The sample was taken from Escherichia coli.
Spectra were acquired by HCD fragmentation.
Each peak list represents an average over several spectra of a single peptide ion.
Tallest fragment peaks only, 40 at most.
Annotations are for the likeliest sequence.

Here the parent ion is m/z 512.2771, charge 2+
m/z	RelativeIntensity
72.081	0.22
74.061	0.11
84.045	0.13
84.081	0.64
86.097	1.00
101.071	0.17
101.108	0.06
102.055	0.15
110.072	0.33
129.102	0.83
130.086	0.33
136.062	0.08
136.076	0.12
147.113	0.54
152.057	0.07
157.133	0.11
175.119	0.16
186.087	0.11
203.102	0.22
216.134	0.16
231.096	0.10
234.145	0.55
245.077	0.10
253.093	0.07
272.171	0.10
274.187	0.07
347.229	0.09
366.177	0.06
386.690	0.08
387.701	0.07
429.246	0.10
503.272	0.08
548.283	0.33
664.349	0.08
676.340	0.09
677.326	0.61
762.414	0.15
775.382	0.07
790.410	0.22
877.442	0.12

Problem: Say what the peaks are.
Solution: imm(E-H2O) 84.045 | imm(K-NH3) 84.081 | imm(L/I) 86.097 | imm(K) 101.108 | imm(E) 102.055 | y(1)-H2O 129.102 | y(1)-NH3 130.086 | imm(Y) 136.076 | y(1) 147.113 | y(2)-H2O 216.134 | y(2) 234.145 | internal-N[Deamidated]E 245.077 | y(3) 347.229 | precursor-H2O++ 503.272 | b(4) 548.283 | b(5) 677.326 | a(6) 762.414 | b(6) 790.410 | b(7) 877.442

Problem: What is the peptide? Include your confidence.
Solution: RIYN[Deamidated]EISK
How sure: 0.99